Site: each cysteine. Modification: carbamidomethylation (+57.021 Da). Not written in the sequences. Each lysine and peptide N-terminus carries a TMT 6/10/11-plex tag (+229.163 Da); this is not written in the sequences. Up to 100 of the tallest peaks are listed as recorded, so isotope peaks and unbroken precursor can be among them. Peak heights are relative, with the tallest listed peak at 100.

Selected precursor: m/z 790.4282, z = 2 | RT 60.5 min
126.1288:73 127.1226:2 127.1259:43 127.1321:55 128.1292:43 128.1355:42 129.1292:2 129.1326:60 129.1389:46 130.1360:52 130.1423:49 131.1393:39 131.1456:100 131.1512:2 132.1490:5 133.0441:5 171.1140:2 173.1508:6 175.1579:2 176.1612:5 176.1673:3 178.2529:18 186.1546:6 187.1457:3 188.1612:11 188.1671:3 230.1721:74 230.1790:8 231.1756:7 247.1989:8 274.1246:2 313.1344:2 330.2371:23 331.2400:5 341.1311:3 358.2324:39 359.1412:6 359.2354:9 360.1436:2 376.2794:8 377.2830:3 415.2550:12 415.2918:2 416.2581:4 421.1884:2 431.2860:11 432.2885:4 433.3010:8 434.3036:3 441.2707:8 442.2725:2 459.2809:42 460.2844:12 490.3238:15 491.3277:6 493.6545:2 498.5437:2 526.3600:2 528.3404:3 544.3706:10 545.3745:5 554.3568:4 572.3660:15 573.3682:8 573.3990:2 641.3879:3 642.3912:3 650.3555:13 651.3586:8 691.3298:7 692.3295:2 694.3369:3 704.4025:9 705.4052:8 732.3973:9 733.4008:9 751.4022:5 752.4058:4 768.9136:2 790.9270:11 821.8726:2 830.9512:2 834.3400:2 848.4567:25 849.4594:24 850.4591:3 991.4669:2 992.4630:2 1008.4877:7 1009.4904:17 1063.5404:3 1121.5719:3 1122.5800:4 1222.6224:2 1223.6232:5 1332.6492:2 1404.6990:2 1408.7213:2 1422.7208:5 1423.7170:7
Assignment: QTICPTCGGK
Confidence: high, 99%
Mods: only the fixed ones; Formula: C60[13C]8H116N16[15N]2O20S2; Precursor mass error: +9.8 ppm; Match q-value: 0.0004; Protein match: Leucine--tRNA ligase (leuS, B8FUR3); Protein positions: 481-490; Species: Desulfitobacterium hafniense
Annotation: 131.1456 = tag reporter, 230.1721 = intact tag, 126.1288 = tag reporter, 129.1326 = tag reporter, 127.1321 = tag reporter, 130.1360 = tag reporter, 130.1423 = tag reporter, 129.1389 = tag reporter, 128.1292 = tag reporter, 127.1259 = tag reporter, 128.1355 = tag reporter, 459.2809 = b2, 131.1393 = tag reporter, 358.2324 = b1, 848.4567 = y6, 849.4594 = y6 M+1, 330.2371 = a1, 490.3238 = y3, 572.3660 = b3, 650.3555 = y4, 460.2844 = b2 M+1, 431.2860 = a2, 544.3706 = a3, 732.3973 = b4, 359.2354 = b1 M+1, 704.4025 = a4, 433.3010 = y2, 705.4052 = a4 M+1, 376.2794 = y1, 651.3586 = y4 M+1, 441.2707 = b2-18, 573.3682 = b3 M+1, 1008.4877 = y7, 231.1756 = intact tag M+1, 491.3277 = y3 M+1, 359.1412 = int. CPT, 331.2400 = a1 M+1, 751.4022 = y5, 133.0441 = immonium C(cam), 132.1490 = tag reporter M+1, 545.3745 = a3 M+1, 554.3568 = b3-18, 432.2885 = a2 M+1, 752.4058 = y5 M+1, 434.3036 = y2 M+1, 341.1311 = int. CPT-18, 377.2830 = y1 M+1, 1121.5719 = y8, 850.4591 = y6 M+2, 442.2725 = b2-18 M+1, 129.1292 = tag reporter, 131.1512 = tag reporter, 360.1436 = int. CPT M+1, 274.1246 = int. IC, 415.2918 = y2-18, 992.4630 = y7-17 M+1, 991.4669 = y7-17, 1222.6224 = y9, 127.1226 = tag reporter

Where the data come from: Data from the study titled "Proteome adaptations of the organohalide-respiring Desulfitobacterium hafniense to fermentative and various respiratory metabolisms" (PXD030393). Species: Desulfitobacterium hafniense DCB-2. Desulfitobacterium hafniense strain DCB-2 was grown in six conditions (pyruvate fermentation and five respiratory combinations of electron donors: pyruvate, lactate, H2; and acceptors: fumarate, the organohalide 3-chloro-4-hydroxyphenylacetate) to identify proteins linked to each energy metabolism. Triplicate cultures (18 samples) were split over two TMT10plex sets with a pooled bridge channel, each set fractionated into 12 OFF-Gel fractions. Sample conditions: strain: DCB-2; material: cells; extract: OFF-Gel peptide fraction; fraction: 12. Enzymatic digestion was performed using trypsin. Instrument = Orbitrap Fusion Lumos; fragmentation = HCD.